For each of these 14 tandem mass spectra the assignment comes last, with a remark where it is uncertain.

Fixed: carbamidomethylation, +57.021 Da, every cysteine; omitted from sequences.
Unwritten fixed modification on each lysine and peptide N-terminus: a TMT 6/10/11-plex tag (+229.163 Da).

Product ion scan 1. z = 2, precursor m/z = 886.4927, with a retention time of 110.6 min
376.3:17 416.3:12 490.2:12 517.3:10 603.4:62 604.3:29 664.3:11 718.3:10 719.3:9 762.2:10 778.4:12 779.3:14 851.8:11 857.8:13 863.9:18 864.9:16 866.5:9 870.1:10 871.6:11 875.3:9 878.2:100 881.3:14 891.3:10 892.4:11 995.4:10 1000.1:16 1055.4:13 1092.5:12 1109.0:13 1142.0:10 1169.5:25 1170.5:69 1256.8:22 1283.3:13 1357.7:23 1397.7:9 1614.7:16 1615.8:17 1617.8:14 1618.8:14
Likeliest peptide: WTFNLYDINK
Confidence in the match: very high, 99%
What each peak is:
  376.3 y1
  416.3 b1
  490.2 y2
  517.3 b2
  603.4 y3
  604.3 y3+i
  664.3 b3
  718.3 y4
  778.4 b4
  881.3 y5
  891.3 b5
  1169.5 b7

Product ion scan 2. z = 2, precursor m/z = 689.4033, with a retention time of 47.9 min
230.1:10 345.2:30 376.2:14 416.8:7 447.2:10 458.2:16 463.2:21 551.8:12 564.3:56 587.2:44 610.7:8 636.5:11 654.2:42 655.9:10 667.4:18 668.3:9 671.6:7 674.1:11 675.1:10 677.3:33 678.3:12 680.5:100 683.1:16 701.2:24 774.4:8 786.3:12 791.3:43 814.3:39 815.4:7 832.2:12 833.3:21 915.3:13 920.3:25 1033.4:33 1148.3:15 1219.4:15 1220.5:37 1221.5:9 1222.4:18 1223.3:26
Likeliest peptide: DLENITSK
Confidence in the match: very high, 99%
What each peak is:
  345.2 b1
  376.2 y1
  458.2 b2
  463.2 y2
  564.3 y3
  587.2 b3
  677.3 y4
  678.3 y4+i
  680.5 precursor-H2O(2+)
  683.1 b4-H2O
  701.2 b4
  786.3 a5
  791.3 y5
  814.3 b5
  815.4 b5+i
  915.3 b6
  920.3 y6
  1033.4 y7

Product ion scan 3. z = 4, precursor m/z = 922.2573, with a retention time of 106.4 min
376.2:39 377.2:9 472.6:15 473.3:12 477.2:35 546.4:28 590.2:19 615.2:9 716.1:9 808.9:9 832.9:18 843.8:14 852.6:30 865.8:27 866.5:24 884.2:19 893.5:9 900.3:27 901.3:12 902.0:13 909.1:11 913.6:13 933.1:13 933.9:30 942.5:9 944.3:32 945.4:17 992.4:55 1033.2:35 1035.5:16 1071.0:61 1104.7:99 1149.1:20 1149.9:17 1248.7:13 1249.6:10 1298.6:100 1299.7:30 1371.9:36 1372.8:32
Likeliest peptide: QDSNLIGPEGGVLSSTVVSQVQAVFPEGALTK
Confidence in the match: high, 90%
What each peak is:
  376.2 y1
  377.2 y1+i
  472.6 y7(2+)
  477.2 y2
  546.4 y8(2+)
  590.2 y3
  808.9 y13(2+)
  852.6 y14(2+)
  900.3 b6
  901.3 b6+i
  902.0 y15(2+)
  942.5 b17(2+) or y16-H2O(2+)
  944.3 y7
  945.4 y7+i
  992.4 b18(2+)
  1035.5 b19(2+)
  1149.1 b21(2+)
  1248.7 b23(2+)
  1298.6 b24(2+)
  1371.9 b25(2+)

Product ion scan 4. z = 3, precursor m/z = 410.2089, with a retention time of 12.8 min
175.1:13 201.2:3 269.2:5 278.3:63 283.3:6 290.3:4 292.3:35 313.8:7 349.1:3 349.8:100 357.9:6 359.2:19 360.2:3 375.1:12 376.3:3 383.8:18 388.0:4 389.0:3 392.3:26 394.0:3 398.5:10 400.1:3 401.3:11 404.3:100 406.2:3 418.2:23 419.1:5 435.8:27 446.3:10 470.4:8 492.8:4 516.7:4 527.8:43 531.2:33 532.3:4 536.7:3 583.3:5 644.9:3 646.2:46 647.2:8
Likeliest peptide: ESHDLQDR
Confidence in the match: very high, 99%
What each peak is:
  175.1 y1
  290.3 y2
  292.3 b3(2+)
  349.8 b4(2+)
  359.2 b1
  360.2 b1+i
  392.3 y6(2+)
  404.3 precursor-H2O(3+)
  406.2 b5(2+)
  418.2 y3
  419.1 y3+i
  435.8 y7(2+)
  446.3 b2
  470.4 b6(2+)
  527.8 b7(2+)
  531.2 y4
  532.3 y4+i
  583.3 b3
  646.2 y5
  647.2 y5+i

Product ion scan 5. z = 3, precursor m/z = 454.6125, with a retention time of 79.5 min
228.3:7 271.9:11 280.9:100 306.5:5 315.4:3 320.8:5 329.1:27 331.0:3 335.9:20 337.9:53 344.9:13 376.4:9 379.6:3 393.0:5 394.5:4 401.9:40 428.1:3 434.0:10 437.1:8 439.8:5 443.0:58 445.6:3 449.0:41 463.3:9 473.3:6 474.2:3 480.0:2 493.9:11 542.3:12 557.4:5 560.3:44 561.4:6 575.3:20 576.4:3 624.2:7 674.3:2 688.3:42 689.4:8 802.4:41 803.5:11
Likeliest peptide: MLTINPSK
Confidence in the match: very high, 99%
What each peak is:
  280.9 y3(2+)
  329.1 y4-NH3(2+) or y4-H2O(2+)
  335.9 b4-H2O(2+)
  337.9 y4(2+)
  344.9 b4(2+)
  376.4 y1
  394.5 y5(2+)
  401.9 b5(2+)
  449.0 precursor-H2O(3+)
  463.3 y2
  493.9 b7(2+)
  542.3 y3-H2O
  557.4 b3-H2O
  560.3 y3
  561.4 y3+i
  575.3 b3
  576.4 b3+i
  674.3 y4
  688.3 b4
  689.4 b4+i
  802.4 b5
  803.5 b5+i

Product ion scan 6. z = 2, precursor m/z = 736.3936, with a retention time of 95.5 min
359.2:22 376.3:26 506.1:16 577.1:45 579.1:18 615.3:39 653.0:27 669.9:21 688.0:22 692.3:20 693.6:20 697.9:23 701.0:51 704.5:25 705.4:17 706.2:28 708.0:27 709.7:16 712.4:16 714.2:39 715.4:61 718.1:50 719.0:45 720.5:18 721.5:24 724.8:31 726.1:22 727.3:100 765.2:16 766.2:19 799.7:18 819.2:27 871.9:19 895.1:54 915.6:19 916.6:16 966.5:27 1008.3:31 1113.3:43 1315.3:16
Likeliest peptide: EFFLELTMGR
Confidence in the match: very high, 98%
What each peak is:
  359.2 b1
  506.1 b2
  577.1 y5
  653.0 b3
  706.2 y6
  727.3 precursor-H2O(2+)
  766.2 b4
  819.2 y7
  895.1 b5
  966.5 y8
  1008.3 b6
  1113.3 y9

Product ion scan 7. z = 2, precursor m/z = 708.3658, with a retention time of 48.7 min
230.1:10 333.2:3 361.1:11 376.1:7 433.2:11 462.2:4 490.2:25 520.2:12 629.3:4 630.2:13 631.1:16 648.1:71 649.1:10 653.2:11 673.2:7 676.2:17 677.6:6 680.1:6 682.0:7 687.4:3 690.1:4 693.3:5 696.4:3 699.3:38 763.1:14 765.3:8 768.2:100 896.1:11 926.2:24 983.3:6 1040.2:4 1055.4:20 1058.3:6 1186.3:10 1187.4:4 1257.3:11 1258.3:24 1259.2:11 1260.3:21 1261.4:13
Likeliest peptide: MEYDQSGK
Confidence in the match: very high, 99%
What each peak is:
  333.2 a1
  361.1 b1
  376.1 y1
  433.2 y2
  462.2 a2
  490.2 b2
  520.2 y3
  630.2 y4-H2O
  631.1 y4-NH3
  648.1 y4
  649.1 y4+i
  653.2 b3
  699.3 precursor-H2O(2+)
  768.2 b4
  926.2 y6
  983.3 b6
  1055.4 y7

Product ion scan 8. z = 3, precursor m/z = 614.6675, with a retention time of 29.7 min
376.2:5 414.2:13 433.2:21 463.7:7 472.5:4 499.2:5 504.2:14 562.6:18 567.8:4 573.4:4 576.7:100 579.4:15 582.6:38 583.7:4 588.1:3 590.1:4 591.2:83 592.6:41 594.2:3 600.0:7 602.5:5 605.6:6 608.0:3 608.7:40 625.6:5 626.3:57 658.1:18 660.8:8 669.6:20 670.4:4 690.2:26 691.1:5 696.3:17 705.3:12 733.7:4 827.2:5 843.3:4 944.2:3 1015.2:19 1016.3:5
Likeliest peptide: NQADGAGTAHVSAGK
Confidence in the match: very high, 99%
What each peak is:
  376.2 y1
  414.2 y6(2+)
  433.2 y2
  463.7 b8-H2O(2+)
  499.2 b9-H2O(2+)
  504.2 y3
  576.7 b10(2+)
  591.2 y4
  592.6 y11(2+)
  608.7 precursor-H2O(3+)
  626.3 b11(2+)
  658.1 b4
  669.6 b12(2+)
  690.2 y5
  691.1 y5+i
  696.3 b13-H2O(2+)
  705.3 b13(2+)
  733.7 b14(2+)
  827.2 y6
  843.3 b7
  944.2 b8
  1015.2 b9
  1016.3 b9+i

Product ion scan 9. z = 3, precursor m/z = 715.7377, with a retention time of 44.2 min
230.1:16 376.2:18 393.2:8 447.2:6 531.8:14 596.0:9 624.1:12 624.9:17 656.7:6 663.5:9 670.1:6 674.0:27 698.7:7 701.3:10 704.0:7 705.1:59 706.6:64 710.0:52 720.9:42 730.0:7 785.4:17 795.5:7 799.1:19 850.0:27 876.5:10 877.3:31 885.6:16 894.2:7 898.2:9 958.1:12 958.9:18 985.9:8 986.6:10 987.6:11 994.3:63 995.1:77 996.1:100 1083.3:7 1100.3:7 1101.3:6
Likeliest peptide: YYNEVGQKPTMK
Confidence in the match: very high, 99%
What each peak is:
  376.2 y1
  393.2 b1
  531.8 y5(2+)
  596.0 y6(2+)
  624.1 y7(2+)
  670.1 b3
  674.0 y8(2+)
  705.1 y4
  710.0 precursor-H2O(3+)
  720.9 b8(2+)
  795.5 y10(2+)
  799.1 b4
  877.3 y11(2+)
  885.6 b11(2+)
  898.2 b5
  1083.3 b7

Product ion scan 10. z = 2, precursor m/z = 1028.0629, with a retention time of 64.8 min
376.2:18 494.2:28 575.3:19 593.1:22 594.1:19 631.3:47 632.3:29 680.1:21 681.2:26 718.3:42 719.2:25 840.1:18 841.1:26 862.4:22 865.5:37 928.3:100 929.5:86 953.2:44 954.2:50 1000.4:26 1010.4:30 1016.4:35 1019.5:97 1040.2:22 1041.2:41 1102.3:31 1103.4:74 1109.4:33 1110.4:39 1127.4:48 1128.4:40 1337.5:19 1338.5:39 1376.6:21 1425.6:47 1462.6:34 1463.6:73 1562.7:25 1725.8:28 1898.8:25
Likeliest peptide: TYVSCLSSPLSGPTK
Confidence in the match: very high, 99%
What each peak is:
  376.2 y1
  494.2 b2
  575.3 b3-H2O
  593.1 b3
  631.3 y4
  680.1 b4
  718.3 y5
  719.2 y5+i
  840.1 b5
  928.3 y7
  953.2 b6
  1109.4 b8-H2O
  1127.4 b8
  1128.4 b8+i
  1337.5 b10
  1462.6 y12
  1463.6 b12-H2O

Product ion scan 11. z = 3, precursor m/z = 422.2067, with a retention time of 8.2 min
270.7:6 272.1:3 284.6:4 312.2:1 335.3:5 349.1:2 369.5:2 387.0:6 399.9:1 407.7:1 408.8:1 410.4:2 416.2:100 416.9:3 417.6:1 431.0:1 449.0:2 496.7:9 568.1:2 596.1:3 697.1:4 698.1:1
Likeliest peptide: NSHTFNCR
Confidence in the match: very high, 98%
What each peak is:
  284.6 b3(2+)
  349.1 y5(2+)
  416.2 precursor-H2O(3+)
  596.1 y4
  697.1 y5
  698.1 y5+i

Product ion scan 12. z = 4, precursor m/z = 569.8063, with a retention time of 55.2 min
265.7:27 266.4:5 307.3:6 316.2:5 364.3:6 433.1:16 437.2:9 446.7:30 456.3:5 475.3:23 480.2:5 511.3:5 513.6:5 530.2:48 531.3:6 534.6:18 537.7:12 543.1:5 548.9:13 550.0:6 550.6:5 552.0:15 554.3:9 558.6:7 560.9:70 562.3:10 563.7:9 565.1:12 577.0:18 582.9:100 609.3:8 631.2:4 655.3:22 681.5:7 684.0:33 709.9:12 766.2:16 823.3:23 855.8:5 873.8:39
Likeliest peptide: HEGGPGQGPSVEGLNTPGK
Confidence in the match: high, 90%
What each peak is:
  265.7 y3(2+)
  316.2 y4(2+)
  433.1 y2
  446.7 b7(2+)
  475.3 b8(2+)
  530.2 y3
  531.3 y3+i
  631.2 y4
  655.3 y11-H2O(2+)
  681.5 b12(2+)
  684.0 y12-H2O(2+)
  709.9 b13(2+)
  766.2 b14(2+)
  823.3 b15(2+)
  873.8 b16(2+)

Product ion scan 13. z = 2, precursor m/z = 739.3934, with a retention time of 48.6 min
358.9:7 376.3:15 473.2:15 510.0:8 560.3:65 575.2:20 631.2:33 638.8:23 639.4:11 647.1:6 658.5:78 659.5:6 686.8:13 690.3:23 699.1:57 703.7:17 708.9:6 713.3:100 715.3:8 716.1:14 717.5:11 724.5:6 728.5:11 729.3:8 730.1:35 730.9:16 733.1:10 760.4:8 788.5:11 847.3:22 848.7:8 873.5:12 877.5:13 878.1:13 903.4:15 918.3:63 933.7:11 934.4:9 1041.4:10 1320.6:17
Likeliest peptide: ETDDIDSPK
Confidence in the match: very high, 99%
What each peak is:
  358.9 b1
  376.3 y1
  473.2 y2
  510.0 y7(2+)
  560.3 y3
  575.2 b3
  690.3 b4
  730.1 precursor-H2O(2+)
  788.5 y5
  903.4 y6
  918.3 b6

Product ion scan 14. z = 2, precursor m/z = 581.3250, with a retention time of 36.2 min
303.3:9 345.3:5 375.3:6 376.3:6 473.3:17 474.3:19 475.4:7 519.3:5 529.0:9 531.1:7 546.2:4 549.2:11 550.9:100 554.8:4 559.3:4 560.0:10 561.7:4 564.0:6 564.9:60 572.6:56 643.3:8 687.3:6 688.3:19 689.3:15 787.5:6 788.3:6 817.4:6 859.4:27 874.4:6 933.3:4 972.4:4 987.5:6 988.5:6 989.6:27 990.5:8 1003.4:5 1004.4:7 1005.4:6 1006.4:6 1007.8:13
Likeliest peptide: DSVTNQIR
Confidence in the match: moderate, 75%
Alternative assignments: anything else - very low, 25%
What each peak is:
  345.3 b1
  531.1 b3
  572.6 precursor-H2O(2+)
  817.4 y7
  874.4 b6
  987.5 b7

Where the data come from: Organism: Mus musculus. Digestion of the proteins employed trypsin. Tandem mass spectra were obtained by CID. Fragment m/z values are accurate only to about 0.5.